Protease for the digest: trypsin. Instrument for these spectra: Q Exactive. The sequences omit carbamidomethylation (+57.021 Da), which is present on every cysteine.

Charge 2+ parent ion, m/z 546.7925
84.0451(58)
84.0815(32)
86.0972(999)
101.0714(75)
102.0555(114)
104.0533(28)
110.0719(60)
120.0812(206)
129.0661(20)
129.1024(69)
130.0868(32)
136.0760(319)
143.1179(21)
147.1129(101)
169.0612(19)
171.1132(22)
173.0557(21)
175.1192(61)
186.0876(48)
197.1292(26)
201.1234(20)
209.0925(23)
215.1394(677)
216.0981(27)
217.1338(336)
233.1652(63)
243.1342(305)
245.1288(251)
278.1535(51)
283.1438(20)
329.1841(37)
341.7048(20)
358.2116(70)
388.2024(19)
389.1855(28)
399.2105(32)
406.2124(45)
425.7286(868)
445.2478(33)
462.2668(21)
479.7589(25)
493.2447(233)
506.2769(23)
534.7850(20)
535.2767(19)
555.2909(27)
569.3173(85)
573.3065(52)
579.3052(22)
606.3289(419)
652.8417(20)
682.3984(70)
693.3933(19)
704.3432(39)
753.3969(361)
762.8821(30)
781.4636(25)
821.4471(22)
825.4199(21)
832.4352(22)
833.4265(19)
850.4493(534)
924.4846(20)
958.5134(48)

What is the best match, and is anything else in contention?
LEPFLSQMK (99%)

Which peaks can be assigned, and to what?
86.0972 (imm(L/I)) | 425.7286 (y7^2) | 215.1394 (a2) | 850.4493 (y7) | 606.3289 (y5) | 753.3969 (y6) | 217.1338 (int. PF-CO) | 243.1342 (b2) | 245.1288 (int. PF) | 493.2447 (y4) | 120.0812 (imm(F)) | 102.0555 (imm(E)) | 147.1129 (y1) | 101.0714 (imm(Q)) | 358.2116 (int. PFL) | 129.1024 (y1-H2O) | 84.0451 (imm(E-H2O)) | 573.3065 (int. PFLSQ) | 278.1535 (y2) | 406.2124 (y3) | 704.3432 (int. PFLSQM) | 329.1841 (int. LSQ) | 445.2478 (int. PFLS) | 130.0868 (y1-NH3) | 84.0815 (imm(K-NH3)) | 104.0533 (imm(M)) | 389.1855 (y3-NH3) | 216.0981 (int. SQ) | 832.4352 (y7-H2O) | 201.1234 (int. LS) | 388.2024 (y3-H2O) | 833.4265 (y7-NH3)
Likely interfering peptide: LFLGHGAEVYEGQVIGIHSR (4+), giving 175.1192 (y1) | 399.2105 (y3) | 569.3173 (y5) | 682.3984 (y6) | 781.4636 (y7) | 825.4199 (b8) | 924.4846 (b9)